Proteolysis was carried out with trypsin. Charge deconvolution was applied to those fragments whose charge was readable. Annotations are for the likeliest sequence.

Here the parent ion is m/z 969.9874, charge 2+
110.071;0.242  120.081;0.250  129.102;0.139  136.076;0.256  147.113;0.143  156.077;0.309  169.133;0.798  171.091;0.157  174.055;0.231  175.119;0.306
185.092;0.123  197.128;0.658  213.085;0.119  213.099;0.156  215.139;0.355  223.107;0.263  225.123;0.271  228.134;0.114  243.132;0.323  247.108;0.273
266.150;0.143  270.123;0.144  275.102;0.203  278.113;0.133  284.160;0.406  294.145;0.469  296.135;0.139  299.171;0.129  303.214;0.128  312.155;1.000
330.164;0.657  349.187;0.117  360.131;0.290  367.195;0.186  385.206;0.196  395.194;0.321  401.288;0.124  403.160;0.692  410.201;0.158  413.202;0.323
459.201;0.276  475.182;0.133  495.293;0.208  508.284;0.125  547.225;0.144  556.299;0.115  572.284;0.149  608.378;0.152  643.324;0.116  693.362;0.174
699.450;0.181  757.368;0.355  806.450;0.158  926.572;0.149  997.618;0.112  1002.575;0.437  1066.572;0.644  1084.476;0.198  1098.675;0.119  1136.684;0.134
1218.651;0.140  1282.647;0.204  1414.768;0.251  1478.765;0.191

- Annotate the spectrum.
  immonium H at 110.071 | y1 at 156.077 | y2 at 213.099 | a2 at 215.139 | b2-H2O at 225.123 | b2 at 243.132 | internal-PVS-H2O at 266.150 | internal-PVS at 284.160 | y3-CH4SO at 296.135 | internal-LNA at 299.171 | b3-H2O at 312.155 | b3 at 330.164 | y3 at 360.131 | internal-PVSE at 413.202 | y4 at 459.201 | internal-PVLNA at 495.293 | y5-CH4SO at 508.284 | y5 at 572.284 | internal-PVLNAL at 608.378 | y6 at 643.324 | y7-CH4SO at 693.362 | y7 at 757.368 | y8-CH4SO at 806.450 | y10-CH4SO at 1002.575 | y10 at 1066.572 | y12-CH4SO at 1218.651 | y12 at 1282.647 | y14-CH4SO at 1414.768 | y14 at 1478.765

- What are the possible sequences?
  ELSMPVSEPVLNALVM[Oxidation]GH
Estimated confidence: 0.99

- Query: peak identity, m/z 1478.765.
  The peak at m/z 1478.765 is y14: the last 14 residues (PVSEPVLNALVMGH), charge 1+.